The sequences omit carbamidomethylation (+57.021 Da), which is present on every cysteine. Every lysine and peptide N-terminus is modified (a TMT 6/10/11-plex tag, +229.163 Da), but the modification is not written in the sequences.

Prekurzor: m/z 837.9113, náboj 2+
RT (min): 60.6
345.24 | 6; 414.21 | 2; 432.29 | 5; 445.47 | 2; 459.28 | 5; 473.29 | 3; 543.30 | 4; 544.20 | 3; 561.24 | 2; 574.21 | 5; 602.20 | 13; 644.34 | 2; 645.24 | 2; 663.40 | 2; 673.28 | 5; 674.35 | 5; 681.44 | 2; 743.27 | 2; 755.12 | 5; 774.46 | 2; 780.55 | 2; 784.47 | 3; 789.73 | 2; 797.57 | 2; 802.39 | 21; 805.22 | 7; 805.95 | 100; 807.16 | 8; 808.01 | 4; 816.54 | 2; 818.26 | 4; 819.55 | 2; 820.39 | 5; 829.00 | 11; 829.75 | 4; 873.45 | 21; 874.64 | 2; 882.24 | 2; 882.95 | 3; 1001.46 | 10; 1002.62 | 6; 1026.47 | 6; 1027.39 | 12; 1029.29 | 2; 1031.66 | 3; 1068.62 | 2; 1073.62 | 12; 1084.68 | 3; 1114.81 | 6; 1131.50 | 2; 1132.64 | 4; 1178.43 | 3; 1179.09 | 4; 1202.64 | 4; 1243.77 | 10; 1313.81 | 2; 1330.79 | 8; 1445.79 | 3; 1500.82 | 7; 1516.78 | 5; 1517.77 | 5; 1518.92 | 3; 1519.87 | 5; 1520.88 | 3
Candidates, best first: {"DQEAEAQLEQER": "99%"}
Formula: C65[13C]4H112N19[15N]O28
Calculated monoisotopic mass: 1673.8059 Da
Error: +1.3 ppm
Bonds covered: 8 of 11
Observed mass: 1673.808 Da
Stretches of unproven order: E5-Q7, Q10-E11
Annotated peaks:
  432.29 y3
  561.24 y4
  674.35 y5
  1073.62 y9
  1202.64 y10
  1330.79 y11
  345.24 b1
  473.29 b2
  602.20 b3
  673.28 b4
  1001.46 b7
  1243.77 b9
  1500.82 b11
  543.30 y4-H2O
  445.47 a2
  574.21 a3
  774.46 a5
  802.39 b5 or y6
  873.45 y7 or b6
  829.00 p-H2O^2+

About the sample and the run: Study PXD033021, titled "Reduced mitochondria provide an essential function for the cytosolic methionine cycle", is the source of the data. Species: Paratrimastix pyriformis. Sample details: material: cells; tmt channels: differential centrifugation subcellular fractions (LOPIT). The protease here was trypsin. Acquired on Orbitrap Fusion with CID. Fragments were measured at unit resolution, so match them within 0.5 m/z.